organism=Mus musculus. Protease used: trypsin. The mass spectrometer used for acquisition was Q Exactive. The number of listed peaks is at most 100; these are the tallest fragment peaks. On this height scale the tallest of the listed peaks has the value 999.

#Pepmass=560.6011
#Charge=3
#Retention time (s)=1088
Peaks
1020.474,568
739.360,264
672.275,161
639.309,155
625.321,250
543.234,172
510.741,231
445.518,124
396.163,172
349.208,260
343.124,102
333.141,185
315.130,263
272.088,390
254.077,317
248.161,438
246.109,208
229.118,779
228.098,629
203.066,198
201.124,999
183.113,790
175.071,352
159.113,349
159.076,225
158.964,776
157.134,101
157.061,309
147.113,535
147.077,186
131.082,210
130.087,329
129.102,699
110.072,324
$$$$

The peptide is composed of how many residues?
Its length is 16 residues.

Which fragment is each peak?
- 147.113: y1 +K
- 248.161: y2 +T
- 349.208: y3 +T
- 625.321: y5 +FE
- 739.360: y6 +N
- 1020.474: y9 +GSH
- 510.741: y9(2+)
- 639.309: y12(2+) +ASV
- 229.118: b2 +LD
- 129.102: y1-H2O
- 130.087: y1-NH3
- 201.124: a2
- 131.082: internal-SA-CO
- 147.077: internal-SS-CO
- 157.061: internal-SS-H2O
- 159.076: internal-SA
- 175.071: internal-SS
- 203.066: internal-DS
- 228.098: internal-SSA-H2O
- 246.109: internal-SSA
- 333.141: internal-SSAS
- 396.163: internal-GSHN
- 110.072: Imm-H

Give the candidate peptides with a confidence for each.
LDSSASVGSHNFETTK
Conf.: 99%

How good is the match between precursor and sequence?
We calculate m/z 560.6006, so the error is +1.0 ppm.

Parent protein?
Collagen alpha-1(VI) chain (Col6a1, Q04857), residues 831 to 846.

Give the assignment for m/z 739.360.
mz=739.360; ion=y6; description=the last 6 residues (NFETTK), charge 1+